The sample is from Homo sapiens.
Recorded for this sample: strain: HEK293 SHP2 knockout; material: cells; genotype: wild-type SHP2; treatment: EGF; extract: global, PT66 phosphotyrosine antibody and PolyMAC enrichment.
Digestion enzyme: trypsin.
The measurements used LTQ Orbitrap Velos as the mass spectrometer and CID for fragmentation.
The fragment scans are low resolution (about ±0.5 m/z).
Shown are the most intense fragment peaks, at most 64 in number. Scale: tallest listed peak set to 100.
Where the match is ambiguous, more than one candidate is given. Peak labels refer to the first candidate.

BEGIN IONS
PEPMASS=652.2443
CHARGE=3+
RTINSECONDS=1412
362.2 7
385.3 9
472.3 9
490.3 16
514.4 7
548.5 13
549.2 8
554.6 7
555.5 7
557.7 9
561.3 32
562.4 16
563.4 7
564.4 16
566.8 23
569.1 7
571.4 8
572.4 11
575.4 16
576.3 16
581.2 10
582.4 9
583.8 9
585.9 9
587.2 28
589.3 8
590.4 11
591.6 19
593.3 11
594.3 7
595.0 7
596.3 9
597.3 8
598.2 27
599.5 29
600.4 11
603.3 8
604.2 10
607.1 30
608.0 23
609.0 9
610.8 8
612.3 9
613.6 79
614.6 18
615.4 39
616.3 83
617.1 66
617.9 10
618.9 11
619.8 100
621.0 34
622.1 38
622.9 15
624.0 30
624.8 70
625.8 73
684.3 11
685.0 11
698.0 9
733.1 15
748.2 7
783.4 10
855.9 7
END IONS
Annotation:
- y3 +QSK, 362.2
- y4 +Q, 490.3
- y5 +A, 561.3
- b12^2, 698.0
- y4-H2O, 472.3
- b11-H3PO4^2, 613.6
- b13-H3PO4^2, 684.3
- b14-H3PO4^2, 748.2
- b16-H3PO4^2, 855.9
- p-H3PO4^3, 619.8
Matches:
* S(+79.97)KGDSDIS(+79.97)DEEAAQQSK (prob. 50%)
* SKGDS(+79.97)DIS(+79.97)DEEAAQQSK (prob. 40%)
* S(+79.97)KGDS(+79.97)DISDEEAAQQSK (prob. 5%)
The doubt is over which residue is modified.
From protein: Zinc finger CCCH domain-containing protein 13 (ZC3H13, Q5T200) | Organism: Homo sapiens | Neutral mass: 1953.711 Da